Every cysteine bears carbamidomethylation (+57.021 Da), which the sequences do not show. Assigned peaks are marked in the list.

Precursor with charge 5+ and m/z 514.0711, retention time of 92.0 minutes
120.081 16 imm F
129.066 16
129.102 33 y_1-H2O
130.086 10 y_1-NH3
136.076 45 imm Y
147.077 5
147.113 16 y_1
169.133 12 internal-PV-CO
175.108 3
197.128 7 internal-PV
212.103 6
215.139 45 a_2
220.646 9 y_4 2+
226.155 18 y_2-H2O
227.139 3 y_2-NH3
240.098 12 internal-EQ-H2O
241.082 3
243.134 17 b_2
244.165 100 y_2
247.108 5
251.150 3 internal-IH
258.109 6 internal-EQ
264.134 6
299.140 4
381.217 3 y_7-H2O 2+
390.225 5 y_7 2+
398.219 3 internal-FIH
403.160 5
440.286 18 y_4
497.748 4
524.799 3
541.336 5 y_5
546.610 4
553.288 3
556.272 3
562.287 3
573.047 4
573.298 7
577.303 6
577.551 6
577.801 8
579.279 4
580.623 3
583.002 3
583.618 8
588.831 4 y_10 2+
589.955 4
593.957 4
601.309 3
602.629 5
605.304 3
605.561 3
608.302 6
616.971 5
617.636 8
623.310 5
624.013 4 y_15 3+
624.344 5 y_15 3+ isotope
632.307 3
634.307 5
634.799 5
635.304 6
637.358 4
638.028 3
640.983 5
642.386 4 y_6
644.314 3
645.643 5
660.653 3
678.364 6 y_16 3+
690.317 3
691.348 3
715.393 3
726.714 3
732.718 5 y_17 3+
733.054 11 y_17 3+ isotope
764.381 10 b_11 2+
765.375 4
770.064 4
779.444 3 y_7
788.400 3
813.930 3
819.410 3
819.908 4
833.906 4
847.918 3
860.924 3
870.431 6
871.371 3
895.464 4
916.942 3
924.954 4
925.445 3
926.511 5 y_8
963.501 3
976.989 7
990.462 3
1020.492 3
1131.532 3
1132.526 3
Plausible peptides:
1. LEQYYYRNFIHLFHTTPVPK (confidence 0.99)
Elemental formula: C124H176N30O30; Calculated monoisotopic mass: 2565.3169 Da; Error: +0.9 ppm; Intensity explained: 60%; Bonds covered: 13 of 19; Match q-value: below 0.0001; Order taken from the database: L1-E2, Y6-I10, P17-V18

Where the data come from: Protein cleavage by trypsin. Spectra were recorded on Orbitrap Exploris 480 using HCD fragmentation.